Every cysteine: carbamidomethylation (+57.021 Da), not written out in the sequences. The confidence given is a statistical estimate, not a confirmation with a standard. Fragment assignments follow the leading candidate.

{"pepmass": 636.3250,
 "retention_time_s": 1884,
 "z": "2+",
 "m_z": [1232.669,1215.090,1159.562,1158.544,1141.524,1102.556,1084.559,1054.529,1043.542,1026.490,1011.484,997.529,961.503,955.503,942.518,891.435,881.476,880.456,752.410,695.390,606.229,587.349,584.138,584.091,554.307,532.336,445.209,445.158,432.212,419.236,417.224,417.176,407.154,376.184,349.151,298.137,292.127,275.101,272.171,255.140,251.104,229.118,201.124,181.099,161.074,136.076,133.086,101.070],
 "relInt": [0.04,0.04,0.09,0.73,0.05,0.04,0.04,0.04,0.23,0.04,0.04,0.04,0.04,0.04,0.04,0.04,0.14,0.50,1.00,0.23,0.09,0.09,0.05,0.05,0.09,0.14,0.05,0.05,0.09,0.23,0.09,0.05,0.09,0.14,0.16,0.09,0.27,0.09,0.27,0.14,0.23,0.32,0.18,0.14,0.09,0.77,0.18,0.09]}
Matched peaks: 272.171 is y2 +PR, 419.236 is y3 +F, 695.390 is y5 +YI, 752.410 is y6 +G, 880.456 is y7 +Q, 1043.542 is y8 +Y, 1158.544 is y9 +D, 229.118 is b2 +ID, 255.140 is y2-NH3, 1026.490 is y8-NH3, 1141.524 is y9-NH3, 201.124 is a2, 292.127 is int(YQ), 349.151 is int(YQG), 407.154 is int(DYQ), 101.070 is imm(Q), 136.076 is imm(Y)
Ranked matches:
#1 IDYQGYIFPR	confident, 99%
PTMs: none
Calculated mass: 1270.6346 Da
Precursor error: +0.6 ppm
Intensity explained: 69%
Protein: Poly(U)-specific endoribonuclease-B (LOC101494319, A0A1S2YS37)
Position in protein: 340-349
Protein's organism: Cicer arietinum

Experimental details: Sample source (organism): Cicer arietinum. The digest was prepared with trypsin. Data were collected on TripleTOF 6600.